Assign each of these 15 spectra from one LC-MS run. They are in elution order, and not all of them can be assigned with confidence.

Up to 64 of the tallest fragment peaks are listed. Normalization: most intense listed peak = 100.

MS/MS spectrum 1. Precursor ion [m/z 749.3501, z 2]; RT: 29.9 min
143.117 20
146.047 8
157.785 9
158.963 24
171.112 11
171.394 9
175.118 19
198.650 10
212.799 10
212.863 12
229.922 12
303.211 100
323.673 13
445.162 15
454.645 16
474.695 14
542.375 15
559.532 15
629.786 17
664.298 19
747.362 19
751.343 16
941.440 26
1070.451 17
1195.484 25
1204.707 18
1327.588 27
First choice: AVADAEGHAEEDKR
Assignment confidence: 90%
Species: Bdellovibrio bacteriovorus
Order not fixed by the main ion series: A1-V2, A3-E6, G7-H8, A9-D12
Explained peaks: a2 = 143.117, b2 = 171.112, y1 = 175.118, y2 = 303.211, y12++ = 664.298, y6 = 747.362, b8 = 751.343, y8 = 941.440, b12 = 1195.484, y12 = 1327.588

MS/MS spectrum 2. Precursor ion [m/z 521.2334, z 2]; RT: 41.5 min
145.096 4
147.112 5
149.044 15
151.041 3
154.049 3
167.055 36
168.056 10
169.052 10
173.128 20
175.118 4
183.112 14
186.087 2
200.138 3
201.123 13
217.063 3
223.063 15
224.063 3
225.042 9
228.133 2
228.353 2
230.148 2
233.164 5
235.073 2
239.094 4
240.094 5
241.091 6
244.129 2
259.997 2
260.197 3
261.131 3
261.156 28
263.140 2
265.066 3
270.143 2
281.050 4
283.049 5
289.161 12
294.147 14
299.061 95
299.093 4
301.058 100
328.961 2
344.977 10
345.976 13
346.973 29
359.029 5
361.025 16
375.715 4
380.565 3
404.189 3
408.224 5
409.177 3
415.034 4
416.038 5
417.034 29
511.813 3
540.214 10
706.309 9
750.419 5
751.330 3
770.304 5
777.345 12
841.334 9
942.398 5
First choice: VTATEMDM[+15.9949]K
Assignment confidence: 90%
Species: Bdellovibrio bacteriovorus
Order not fixed by the main ion series: T4-E5
Explained peaks: y1 = 147.112, a2 = 173.128, b2-H2O = 183.112, b2 = 201.123, y2-CH4SO = 230.148, y2 = 294.147, y3 = 409.177, y4 = 540.214, y6-CH4SO = 706.309, y6 = 770.304, y7-CH4SO = 777.345, y7 = 841.334, y8 = 942.398

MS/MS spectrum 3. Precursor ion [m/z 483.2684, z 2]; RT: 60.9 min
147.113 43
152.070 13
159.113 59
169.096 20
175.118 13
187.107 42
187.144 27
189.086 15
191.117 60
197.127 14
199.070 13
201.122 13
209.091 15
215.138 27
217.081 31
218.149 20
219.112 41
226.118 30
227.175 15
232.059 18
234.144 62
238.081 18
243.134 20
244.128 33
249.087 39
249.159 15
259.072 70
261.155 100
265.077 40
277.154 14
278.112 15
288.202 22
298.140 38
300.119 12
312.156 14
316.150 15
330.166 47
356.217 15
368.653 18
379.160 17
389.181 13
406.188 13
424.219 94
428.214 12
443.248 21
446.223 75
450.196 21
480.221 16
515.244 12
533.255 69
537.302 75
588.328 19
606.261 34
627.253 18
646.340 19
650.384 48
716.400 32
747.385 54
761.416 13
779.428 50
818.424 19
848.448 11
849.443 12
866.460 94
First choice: VSEILYNK
Assignment confidence: 99%
Species: Bdellovibrio bacteriovorus
Order not fixed by the main ion series: none
Explained peaks: y1 = 147.113, a2 = 159.113, b2-H2O = 169.096, b2 = 187.107, y2-NH3 = 244.128, y2 = 261.155, b3-H2O = 298.140, int. SEI-H2O = 312.156, b3 = 316.150, int. SEI = 330.166, int. EIL = 356.217, y3 = 424.219, int. SEIL = 443.248, y4 = 537.302, y5 = 650.384, y6-H2O = 761.416, y6 = 779.428, y7-H2O = 848.448, y7 = 866.460
Likely interfering peptide: FATLSPDSK, charge 2, m/z 483.25; its peaks: b2 = 219.112, y2 = 234.144, y4 = 446.223, y5 = 533.255, y6 = 646.340, y7 = 747.385, y8 = 818.424

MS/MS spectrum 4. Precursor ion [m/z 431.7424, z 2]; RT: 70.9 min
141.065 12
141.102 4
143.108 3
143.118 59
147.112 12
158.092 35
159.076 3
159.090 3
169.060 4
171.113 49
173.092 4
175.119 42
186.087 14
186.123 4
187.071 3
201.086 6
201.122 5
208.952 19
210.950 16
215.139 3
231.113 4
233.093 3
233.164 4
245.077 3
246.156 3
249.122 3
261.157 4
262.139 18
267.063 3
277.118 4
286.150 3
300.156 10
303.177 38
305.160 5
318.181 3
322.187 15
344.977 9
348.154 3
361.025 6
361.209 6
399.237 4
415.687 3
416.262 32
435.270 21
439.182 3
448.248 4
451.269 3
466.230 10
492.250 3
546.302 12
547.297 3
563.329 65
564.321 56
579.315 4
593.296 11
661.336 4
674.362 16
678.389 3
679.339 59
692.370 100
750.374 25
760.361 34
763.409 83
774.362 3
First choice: VAEFLGAR
Assignment confidence: 99%
Species: Bdellovibrio bacteriovorus
Order not fixed by the main ion series: none
Explained peaks: a2 = 143.118, y1-NH3 = 158.092, b2 = 171.113, int. AE-CO = 173.092, y1 = 175.119, int. AE = 201.086, y2 = 246.156, int. EF-CO = 249.122, int. EF = 277.118, y3-NH3 = 286.150, b3 = 300.156, y3 = 303.177, int. FLG = 318.181, int. AEF = 348.154, y4-NH3 = 399.237, y4 = 416.262, y5-NH3 = 546.302, y5 = 563.329, y6-H2O = 674.362, y6 = 692.370, y7 = 763.409

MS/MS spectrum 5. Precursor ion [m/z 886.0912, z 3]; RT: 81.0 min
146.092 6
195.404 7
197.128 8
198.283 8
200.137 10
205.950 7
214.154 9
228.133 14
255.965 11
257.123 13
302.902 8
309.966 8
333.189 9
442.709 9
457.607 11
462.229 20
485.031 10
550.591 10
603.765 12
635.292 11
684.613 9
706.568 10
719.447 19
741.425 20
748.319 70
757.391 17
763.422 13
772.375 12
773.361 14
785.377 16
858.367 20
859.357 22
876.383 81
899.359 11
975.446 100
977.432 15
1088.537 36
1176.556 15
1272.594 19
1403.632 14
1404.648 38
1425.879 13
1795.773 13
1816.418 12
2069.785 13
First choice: QLEEQQQQQLNNSLVQNGDEASR
Assignment confidence: 90%
Species: Bdellovibrio bacteriovorus
Order not fixed by the main ion series: Q1-L10, N11-S13, N17-D19, A21-R23
Explained peaks: int. LN-CO = 200.137, a2 = 214.154, int. LN = 228.133, int. QQ = 257.123, y3 = 333.189, y4 = 462.229, y7 = 748.319, y8-H2O = 858.367, y8-NH3 = 859.357, y8 = 876.383, y9 = 975.446, y10 = 1088.537, y12-NH3 = 1272.594, y13 = 1403.632

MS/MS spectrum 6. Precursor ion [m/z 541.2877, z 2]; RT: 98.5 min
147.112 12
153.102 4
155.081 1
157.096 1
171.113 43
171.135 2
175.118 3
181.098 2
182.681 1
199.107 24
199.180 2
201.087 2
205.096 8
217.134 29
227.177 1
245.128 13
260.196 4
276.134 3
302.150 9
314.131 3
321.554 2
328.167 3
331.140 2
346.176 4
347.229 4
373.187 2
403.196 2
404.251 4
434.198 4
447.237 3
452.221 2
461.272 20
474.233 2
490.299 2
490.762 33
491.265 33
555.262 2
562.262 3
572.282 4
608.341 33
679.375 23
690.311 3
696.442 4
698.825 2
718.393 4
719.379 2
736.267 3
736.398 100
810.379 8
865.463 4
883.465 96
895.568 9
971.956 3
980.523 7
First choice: TPFGAFGGSLK
Assignment confidence: 99%
Order not fixed by the main ion series: none
Explained peaks: y1 = 147.112, a2 = 171.113, b2-H2O = 181.098, b2 = 199.107, int. FG = 205.096, int. PF-CO = 217.134, int. PF = 245.128, y2 = 260.196, int. FGA = 276.134, int. PFG = 302.150, b3-H2O = 328.167, b3 = 346.176, y3 = 347.229, int. PFGA = 373.187, b4 = 403.196, y4 = 404.251, y5 = 461.272, b5 = 474.233, y10++ = 490.762, y10++ isotope = 491.265, y6 = 608.341, y7 = 679.375, y8-H2O = 718.393, y8 = 736.398, y9-H2O = 865.463, y9 = 883.465, y10 = 980.523

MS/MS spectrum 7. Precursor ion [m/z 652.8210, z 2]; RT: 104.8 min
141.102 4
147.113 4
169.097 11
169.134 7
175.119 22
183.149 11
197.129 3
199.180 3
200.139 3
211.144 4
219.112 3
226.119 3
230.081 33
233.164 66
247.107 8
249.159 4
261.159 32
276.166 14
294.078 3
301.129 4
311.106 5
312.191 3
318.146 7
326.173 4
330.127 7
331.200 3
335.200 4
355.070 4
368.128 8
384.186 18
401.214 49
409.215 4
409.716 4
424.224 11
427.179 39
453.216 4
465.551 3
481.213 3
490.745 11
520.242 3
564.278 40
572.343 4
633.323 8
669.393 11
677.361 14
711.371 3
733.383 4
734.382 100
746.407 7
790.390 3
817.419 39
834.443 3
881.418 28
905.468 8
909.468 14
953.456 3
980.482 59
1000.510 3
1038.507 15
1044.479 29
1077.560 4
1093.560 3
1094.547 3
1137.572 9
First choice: FLYM[+15.9949]GLYPER
Assignment confidence: 99%
Species: Bdellovibrio bacteriovorus
Order not fixed by the main ion series: F1-L2, P8-E9
Explained peaks: y1 = 175.119, a2 = 233.164, b2 = 261.159, int. YM[+15.9949] = 311.106, int. M[+15.9949]GL = 318.146, int. YM[+15.9949]G = 368.128, y3-NH3 = 384.186, y3 = 401.214, b3 = 424.224, int. LYM[+15.9949]G = 481.213, y4 = 564.278, y5 = 677.361, y6 = 734.382, y7-CH4SO = 817.419, y7 = 881.418, y8-CH4SO = 980.482, y8 = 1044.479, y9-CH4SO = 1093.560

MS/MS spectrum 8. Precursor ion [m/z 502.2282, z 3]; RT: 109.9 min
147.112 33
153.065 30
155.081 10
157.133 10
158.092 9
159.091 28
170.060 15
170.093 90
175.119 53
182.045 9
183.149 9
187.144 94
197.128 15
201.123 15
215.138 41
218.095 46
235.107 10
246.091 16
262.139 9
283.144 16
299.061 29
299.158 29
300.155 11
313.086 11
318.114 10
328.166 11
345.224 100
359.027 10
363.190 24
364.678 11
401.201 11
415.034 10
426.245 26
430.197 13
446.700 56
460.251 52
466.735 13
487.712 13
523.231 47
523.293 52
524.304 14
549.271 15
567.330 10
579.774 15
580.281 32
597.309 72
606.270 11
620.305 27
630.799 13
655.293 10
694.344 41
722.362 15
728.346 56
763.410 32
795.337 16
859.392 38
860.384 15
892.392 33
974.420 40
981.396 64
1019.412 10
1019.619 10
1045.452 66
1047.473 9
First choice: NMTLADMMHDGLR
Assignment confidence: 99%
Order not fixed by the main ion series: N1-M2, G11-L12
Explained peaks: y1-NH3 = 158.092, y1 = 175.119, int. TL-CO = 187.144, int. TL-H2O = 197.128, int. TL = 215.138, a2 = 218.095, b2 = 246.091, y5++ = 299.158, int. LAD = 300.155, int. ADM = 318.114, y3 = 345.224, y6++ = 364.678, int. TLAD = 401.201, y7++ = 430.197, y4 = 460.251, y8++ = 487.712, y9++ = 523.231, y10++ = 579.774, y5-NH3 = 580.281, y5 = 597.309, y6 = 728.346, y7 = 859.392, y8 = 974.420, y9 = 1045.452

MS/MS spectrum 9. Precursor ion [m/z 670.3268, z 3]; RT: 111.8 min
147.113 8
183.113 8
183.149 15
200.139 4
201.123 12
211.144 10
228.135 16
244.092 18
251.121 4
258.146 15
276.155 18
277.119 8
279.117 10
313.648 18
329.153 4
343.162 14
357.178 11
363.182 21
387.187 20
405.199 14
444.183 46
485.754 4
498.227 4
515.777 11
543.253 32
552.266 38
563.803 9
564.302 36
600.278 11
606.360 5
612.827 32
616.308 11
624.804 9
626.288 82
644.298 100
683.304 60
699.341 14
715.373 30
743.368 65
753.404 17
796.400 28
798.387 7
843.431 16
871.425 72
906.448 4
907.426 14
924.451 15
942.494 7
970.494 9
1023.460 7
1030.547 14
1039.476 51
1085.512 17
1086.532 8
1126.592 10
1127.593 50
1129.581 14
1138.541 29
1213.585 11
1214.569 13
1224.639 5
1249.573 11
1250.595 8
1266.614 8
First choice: RGDDVTVQVDQIMFEEK
Assignment confidence: 99%
Species: Bdellovibrio bacteriovorus
Order not fixed by the main ion series: R1-D3
Explained peaks: y1 = 147.113, int. VT-H2O = 183.113, int. VQ-CO = 200.139, int. VT = 201.123, int. VQ = 228.135, int. DQ = 244.092, int. MF-CO = 251.121, y2-H2O = 258.146, y2 = 276.155, int. FE = 277.119, int. MF = 279.117, b6-H2O++ = 313.648, b3 = 329.153, int. QVD = 343.162, int. DQI = 357.178, b7-H2O++ = 363.182, y3-H2O = 387.187, y3 = 405.199, b4 = 444.183, b9++ = 485.754, b5 = 543.253, y4 = 552.266, a6 = 616.308, y10-H2O++ = 624.804, b6-H2O = 626.288, b6 = 644.298, y5 = 683.304, a7 = 715.373, b7 = 743.368, y6 = 796.400, a8 = 843.431, b8 = 871.425, y7-H2O = 906.448, y7-NH3 = 907.426, y7 = 924.451, a9 = 942.494, b9 = 970.494, y8 = 1039.476, b10 = 1085.512, y9 = 1138.541, b11 = 1213.585, y10-NH3 = 1249.573, y10 = 1266.614

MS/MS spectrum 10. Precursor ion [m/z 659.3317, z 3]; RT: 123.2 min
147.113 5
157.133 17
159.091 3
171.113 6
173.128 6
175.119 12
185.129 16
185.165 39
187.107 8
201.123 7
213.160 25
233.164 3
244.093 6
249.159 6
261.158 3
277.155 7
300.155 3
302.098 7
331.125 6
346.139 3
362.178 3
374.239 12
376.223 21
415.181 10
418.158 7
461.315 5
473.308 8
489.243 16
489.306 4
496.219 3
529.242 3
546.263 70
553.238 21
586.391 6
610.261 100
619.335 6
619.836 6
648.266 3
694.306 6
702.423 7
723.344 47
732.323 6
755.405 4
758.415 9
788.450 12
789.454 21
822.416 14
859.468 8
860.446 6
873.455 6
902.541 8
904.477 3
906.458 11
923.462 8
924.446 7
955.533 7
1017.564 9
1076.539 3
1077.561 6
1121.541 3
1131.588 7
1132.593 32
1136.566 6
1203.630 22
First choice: LVYLSSQDFTVIGGSM[+15.9949]SR
Assignment confidence: 99%
Species: Bdellovibrio bacteriovorus
Order not fixed by the main ion series: L1-V2, S5-D8, S15-S17
Explained peaks: int. IG = 171.113, int. LS-CO = 173.128, y1 = 175.119, a2 = 185.165, int. LS = 201.123, b2 = 213.160, int. QD = 244.093, int. YL-CO = 249.159, int. YL = 277.155, int. SQD = 331.125, y7++ = 362.178, b3 = 376.223, int. SSQD = 418.158, a4 = 461.315, y5-CH4SO = 489.243, b4 = 489.306, y4 = 496.219, y6-CH4SO = 546.263, y5 = 553.238, y6 = 610.261, y7 = 723.344, y8-CH4SO = 758.415, y8 = 822.416, y9-CH4SO = 859.468, b8 = 906.458, y9 = 923.462, b10-H2O = 1136.566
Likely interfering peptide: IADDLSDIVGGIK, charge 2, m/z 658.36; its peaks: y1 = 147.113, b2 = 185.129, b3 = 300.155, y4 = 374.239, b4 = 415.181, y5 = 473.308, y6 = 586.391, y8 = 788.450, y11 = 1131.588

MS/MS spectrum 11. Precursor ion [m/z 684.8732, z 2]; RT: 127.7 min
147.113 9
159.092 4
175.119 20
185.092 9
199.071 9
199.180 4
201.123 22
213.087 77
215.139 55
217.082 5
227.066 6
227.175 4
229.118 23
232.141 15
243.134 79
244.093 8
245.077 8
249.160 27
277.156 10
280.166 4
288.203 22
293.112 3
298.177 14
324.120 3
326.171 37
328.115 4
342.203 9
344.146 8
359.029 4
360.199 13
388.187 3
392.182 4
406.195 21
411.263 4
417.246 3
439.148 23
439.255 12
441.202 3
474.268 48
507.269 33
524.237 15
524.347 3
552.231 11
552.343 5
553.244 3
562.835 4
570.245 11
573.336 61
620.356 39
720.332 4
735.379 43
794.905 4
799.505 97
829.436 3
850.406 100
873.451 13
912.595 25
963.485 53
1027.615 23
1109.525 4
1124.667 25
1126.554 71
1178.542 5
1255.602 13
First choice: EDPDILLVGELR
Assignment confidence: 99%
Order not fixed by the main ion series: none
Explained peaks: y1 = 175.119, a2 = 217.082, b2-H2O = 227.066, b2 = 245.077, y2 = 288.203, b3-H2O = 324.120, int. PDI = 326.171, int. DPD = 328.115, int. DIL = 342.203, y3 = 417.246, b4-H2O = 439.148, int. PDIL = 439.255, int. DPDI = 441.202, y4 = 474.268, b5-H2O = 552.231, int. PDILL = 552.343, y10++ = 562.835, b5 = 570.245, y5 = 573.336, y11++ = 620.356, y7 = 799.505, y8 = 912.595, y9 = 1027.615, y10 = 1124.667

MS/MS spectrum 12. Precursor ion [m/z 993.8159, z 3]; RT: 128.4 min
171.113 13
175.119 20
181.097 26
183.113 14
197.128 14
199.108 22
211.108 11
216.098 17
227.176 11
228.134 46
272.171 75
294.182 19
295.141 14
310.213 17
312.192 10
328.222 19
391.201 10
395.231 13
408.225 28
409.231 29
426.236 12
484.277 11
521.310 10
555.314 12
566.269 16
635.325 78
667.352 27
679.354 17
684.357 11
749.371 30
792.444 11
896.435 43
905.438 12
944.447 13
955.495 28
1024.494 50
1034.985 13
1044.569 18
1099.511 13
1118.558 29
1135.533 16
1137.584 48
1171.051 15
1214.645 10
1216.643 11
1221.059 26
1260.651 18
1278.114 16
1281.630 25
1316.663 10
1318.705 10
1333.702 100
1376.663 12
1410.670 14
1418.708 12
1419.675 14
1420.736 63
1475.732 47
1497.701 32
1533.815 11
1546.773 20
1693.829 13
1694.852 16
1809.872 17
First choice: INPTITAAEMEDC[+57.0215]LSPVLQFNPEHPR
Assignment confidence: 99%
Species: Bdellovibrio bacteriovorus
Order not fixed by the main ion series: I1-N2, P3-T4, T6-A8, M10-D12, P16-V17, P22-E23
Explained peaks: int. PT-CO = 171.113, y1 = 175.119, int. PT-H2O = 181.097, int. PV = 197.128, int. PT = 199.108, b2-NH3 = 211.108, b2 = 228.134, y2 = 272.171, int. PTI-H2O = 294.182, int. PVL = 310.213, int. PTI = 312.192, b4-H2O = 408.225, y3 = 409.231, b4 = 426.236, int. PTITA = 484.277, b5-H2O = 521.310, int. PTITAA = 555.314, y5 = 635.325, y11++ = 667.352, y6 = 749.371, y7 = 896.435, y8 = 1024.494, y17++ = 1034.985, y18++ = 1099.511, y9 = 1137.584, y21++ = 1221.059, y11-NH3 = 1316.663, y11 = 1333.702, y24++ = 1376.663, y12 = 1420.736, y13 = 1533.815, y14 = 1693.829

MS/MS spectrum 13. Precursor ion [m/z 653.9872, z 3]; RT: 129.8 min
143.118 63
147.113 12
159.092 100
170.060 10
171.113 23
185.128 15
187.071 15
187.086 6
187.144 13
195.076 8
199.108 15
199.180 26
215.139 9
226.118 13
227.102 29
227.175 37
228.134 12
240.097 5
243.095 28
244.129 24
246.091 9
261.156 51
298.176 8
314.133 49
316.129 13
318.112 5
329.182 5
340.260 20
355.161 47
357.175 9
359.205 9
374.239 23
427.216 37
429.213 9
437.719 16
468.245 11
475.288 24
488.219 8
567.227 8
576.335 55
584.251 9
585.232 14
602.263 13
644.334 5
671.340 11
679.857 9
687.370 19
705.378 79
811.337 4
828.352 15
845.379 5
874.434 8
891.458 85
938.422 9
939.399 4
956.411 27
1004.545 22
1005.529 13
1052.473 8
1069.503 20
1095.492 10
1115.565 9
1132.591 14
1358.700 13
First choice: GLGEMNPEQLWETTLNK
Assignment confidence: 99%
Species: Bdellovibrio bacteriovorus
Order not fixed by the main ion series: G1-L2, P7-E8
Explained peaks: a2 = 143.118, y1 = 147.113, immonium W = 159.092, b2 = 171.113, int. GE = 187.071, int. TL-CO = 187.144, int. PE-CO = 199.108, int. TL = 215.139, int. PE = 227.102, b3 = 228.134, y2-NH3 = 244.129, int. MN = 246.091, y2 = 261.156, int. WE = 316.129, int. GEM = 318.112, a4 = 329.182, int. PEQ = 355.161, b4 = 357.175, y3 = 374.239, int. LWE = 429.213, y7-NH3++ = 437.719, int. PEQL = 468.245, y4 = 475.288, b5 = 488.219, y5 = 576.335, b6-H2O = 584.251, b6-NH3 = 585.232, b6 = 602.263, y11-NH3++ = 671.340, y11++ = 679.857, y6-H2O = 687.370, y6 = 705.378, b8-NH3 = 811.337, b8 = 828.352, y7-NH3 = 874.434, y7 = 891.458, b9-H2O = 938.422, b9-NH3 = 939.399, b9 = 956.411, y8 = 1004.545, b10-NH3 = 1052.473, b10 = 1069.503, y9-NH3 = 1115.565, y9 = 1132.591, y11 = 1358.700

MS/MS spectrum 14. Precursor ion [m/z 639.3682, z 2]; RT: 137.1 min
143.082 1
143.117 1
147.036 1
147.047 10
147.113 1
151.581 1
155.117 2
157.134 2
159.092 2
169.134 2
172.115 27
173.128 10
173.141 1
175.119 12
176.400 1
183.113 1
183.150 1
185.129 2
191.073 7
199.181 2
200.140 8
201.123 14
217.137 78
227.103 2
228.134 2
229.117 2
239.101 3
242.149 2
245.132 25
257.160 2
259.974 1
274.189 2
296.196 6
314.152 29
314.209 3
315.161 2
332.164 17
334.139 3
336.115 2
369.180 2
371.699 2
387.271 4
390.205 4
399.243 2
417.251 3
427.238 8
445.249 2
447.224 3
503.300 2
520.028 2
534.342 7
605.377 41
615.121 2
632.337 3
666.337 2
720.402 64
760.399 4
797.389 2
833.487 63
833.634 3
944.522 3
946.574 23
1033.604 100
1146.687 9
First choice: MLSLIDAFIVR
Assignment confidence: 99%
Order not fixed by the main ion series: none
Explained peaks: int. LS-CO = 173.128, y1 = 175.119, int. LS-H2O = 183.113, int. LS = 201.123, a2 = 217.137, int. ID = 229.117, b2 = 245.132, y2-NH3 = 257.160, y2 = 274.189, int. LSL-H2O = 296.196, b3-H2O = 314.152, int. LSL = 314.209, b3 = 332.164, int. DAF = 334.139, y3 = 387.271, y7++ = 417.251, b4-H2O = 427.238, b4 = 445.249, int. IDAF = 447.224, y4 = 534.342, y5 = 605.377, y6 = 720.402, y7 = 833.487, y8 = 946.574, y9 = 1033.604, y10 = 1146.687

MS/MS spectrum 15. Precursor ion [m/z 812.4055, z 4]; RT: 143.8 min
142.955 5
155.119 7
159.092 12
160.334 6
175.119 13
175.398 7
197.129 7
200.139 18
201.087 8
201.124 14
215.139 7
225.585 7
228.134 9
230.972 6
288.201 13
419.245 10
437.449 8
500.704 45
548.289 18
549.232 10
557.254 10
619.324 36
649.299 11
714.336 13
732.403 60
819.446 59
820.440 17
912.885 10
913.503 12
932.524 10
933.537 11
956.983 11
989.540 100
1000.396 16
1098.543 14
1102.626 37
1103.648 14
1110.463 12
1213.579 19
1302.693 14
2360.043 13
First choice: LHM[+15.9949]DNGGQMLVTLAGAMSTAELGLSLAEMIR
Assignment confidence: 55%
Other contenders: LHMDNGGQM[+15.9949]LVTLAGAMSTAELGLSLAEMIR (prob. 35%)
Species: Bdellovibrio bacteriovorus
Explained peaks for the leading candidate: y1 = 175.119, int. TL-H2O = 197.129, int. AE = 201.087, int. VT = 201.124, int. TL = 215.139, y2 = 288.201, y3 = 419.245, b9++ = 500.704, y4 = 548.289, b10++ = 557.254, y5 = 619.324, y6 = 732.403, y7 = 819.446, y8 = 932.524, y9 = 989.540, b9 = 1000.396, y10 = 1102.626, y12 = 1302.693

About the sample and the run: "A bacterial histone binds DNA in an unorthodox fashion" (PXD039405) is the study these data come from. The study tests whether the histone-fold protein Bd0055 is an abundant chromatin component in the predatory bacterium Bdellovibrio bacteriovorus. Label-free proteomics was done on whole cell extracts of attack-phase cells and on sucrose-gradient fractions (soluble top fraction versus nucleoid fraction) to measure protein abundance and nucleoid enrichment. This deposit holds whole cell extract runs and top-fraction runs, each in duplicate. Sample details: organism: Bdellovibrio bacteriovorus; material: cells; extract: whole cell extract; method: Q Exactive, HCD, 120 min gradient. The proteins underwent trypsin digestion. Spectra were acquired by HCD fragmentation.